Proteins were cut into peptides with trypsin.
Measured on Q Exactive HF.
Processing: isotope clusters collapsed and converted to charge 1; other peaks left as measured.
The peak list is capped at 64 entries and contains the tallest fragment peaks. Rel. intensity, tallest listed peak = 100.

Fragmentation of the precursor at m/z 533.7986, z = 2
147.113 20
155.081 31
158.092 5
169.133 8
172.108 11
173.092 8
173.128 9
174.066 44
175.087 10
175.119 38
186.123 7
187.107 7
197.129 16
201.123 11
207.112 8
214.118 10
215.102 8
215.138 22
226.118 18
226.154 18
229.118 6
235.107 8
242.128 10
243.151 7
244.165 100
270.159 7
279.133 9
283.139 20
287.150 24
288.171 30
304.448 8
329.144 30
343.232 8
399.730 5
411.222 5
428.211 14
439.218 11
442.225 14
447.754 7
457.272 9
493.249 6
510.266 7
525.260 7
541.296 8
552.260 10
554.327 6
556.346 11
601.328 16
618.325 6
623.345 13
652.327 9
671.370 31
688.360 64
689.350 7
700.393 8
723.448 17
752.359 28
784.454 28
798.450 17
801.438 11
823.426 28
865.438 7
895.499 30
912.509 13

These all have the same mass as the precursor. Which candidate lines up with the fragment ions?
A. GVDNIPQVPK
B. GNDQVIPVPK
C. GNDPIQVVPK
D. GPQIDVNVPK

D fits best. Matching b and y ions: 4 for A, 4 for B, 4 for C and 11 for D.

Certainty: firm, 99%
Assigned peaks:
147.11	y1
244.17	y2
343.23	y3
457.27	y4
556.35	y5
671.37	y6
784.45	y7
912.51	y8
155.08	b2
283.14	b3
823.43	b8
226.15	y2-H2O
270.16	y5-NH3++
447.75	y8-H2O++
329.14	internal-DVN
428.21	internal-DVNV
442.23	internal-IDVN